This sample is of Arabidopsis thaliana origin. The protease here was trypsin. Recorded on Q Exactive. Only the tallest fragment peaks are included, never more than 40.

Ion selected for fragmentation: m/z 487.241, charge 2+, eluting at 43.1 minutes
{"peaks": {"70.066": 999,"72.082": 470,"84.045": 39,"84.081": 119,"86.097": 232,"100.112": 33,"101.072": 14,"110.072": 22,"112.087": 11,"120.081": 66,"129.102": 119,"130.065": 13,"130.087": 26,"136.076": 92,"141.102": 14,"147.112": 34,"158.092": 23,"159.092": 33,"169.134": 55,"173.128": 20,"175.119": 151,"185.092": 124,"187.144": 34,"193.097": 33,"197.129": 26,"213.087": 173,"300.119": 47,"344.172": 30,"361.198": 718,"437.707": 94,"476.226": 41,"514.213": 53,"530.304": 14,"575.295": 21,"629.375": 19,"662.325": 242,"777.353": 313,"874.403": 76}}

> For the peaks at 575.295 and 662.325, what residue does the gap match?
The two peaks differ by 87.030; this matches serine (S), residue mass 87.032.

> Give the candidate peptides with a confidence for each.
VPDSVDWR (confidence 99%)

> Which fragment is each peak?
175.119  y1
361.198  y2
476.226  y3
575.295  y4
662.325  y5
777.353  y6
874.403  y7
437.707  y7^2+
197.129  b2
158.092  y1-NH3
344.172  y2-NH3
169.134  a2
185.092  internal PD-CO
213.087  internal PD
300.119  internal PDS
514.213  internal PDSVD
70.066  immonium P
72.082  immonium V
112.087  immonium R-NH3
159.092  immonium W